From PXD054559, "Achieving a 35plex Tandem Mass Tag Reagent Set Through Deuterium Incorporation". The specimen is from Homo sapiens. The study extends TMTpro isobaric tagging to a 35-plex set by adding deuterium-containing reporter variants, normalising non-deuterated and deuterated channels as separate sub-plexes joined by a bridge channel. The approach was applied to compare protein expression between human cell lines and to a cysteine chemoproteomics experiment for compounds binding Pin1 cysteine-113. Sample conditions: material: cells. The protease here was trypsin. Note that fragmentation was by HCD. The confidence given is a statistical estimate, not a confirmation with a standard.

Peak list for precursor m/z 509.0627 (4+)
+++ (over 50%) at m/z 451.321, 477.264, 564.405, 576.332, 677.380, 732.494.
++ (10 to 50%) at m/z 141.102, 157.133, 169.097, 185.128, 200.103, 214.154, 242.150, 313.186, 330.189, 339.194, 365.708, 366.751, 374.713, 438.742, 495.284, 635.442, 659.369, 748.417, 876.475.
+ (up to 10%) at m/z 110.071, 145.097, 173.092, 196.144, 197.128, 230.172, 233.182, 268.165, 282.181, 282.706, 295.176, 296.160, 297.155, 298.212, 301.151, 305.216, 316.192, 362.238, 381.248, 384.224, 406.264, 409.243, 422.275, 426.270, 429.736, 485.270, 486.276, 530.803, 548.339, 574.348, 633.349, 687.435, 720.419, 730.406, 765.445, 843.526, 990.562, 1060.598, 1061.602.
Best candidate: [TMTpro]-GDVTAQIALQPALK[TMTpro] (prob. 99%)
Molecular formula: C79[13C]14H159N19[15N]4O26
Monoisotopic mass: 2032.2178 Da
Error: +1.9 ppm
Explained intensity: 78%
Bonds covered: 11 of 13
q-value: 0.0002
From protein: Superoxide dismutase [Mn], mitochondrial (SOD2, P04179)
Precursor neutral mass: 2032.222 Da
Residues the ladder does not order: I7-A8, L9-Q10
Matched peaks: 451.32 y1; 477.26 b2; 564.41 y2; 576.33 b3; 732.49 y4; 677.38 b4; 876.48 b6; 659.37 b4-H2O; 200.10 internal AQ; 748.42 b5; 185.13 internal IA; 169.10 internal PA; 635.44 y3; 313.19 internal AQI; 141.10 internal PA-CO; 157.13 internal IA-CO; 242.15 internal QI; 366.75 y4++; 214.15 internal QI-CO; 843.53 y5-NH3; 730.41 b5-H2O; 305.22 cleaved tag; 301.15 internal TAQ; 145.10 internal TA-CO; 426.27 internal QIAL; 548.34 a3; 384.22 internal AQIA; 173.09 internal TA; 362.24 b1; 297.16 internal QPA; 298.21 internal IAL; 1061.60 b8 M+1; 282.18 internal PAL; 282.71 y2++; 1060.60 b8; 720.42 a5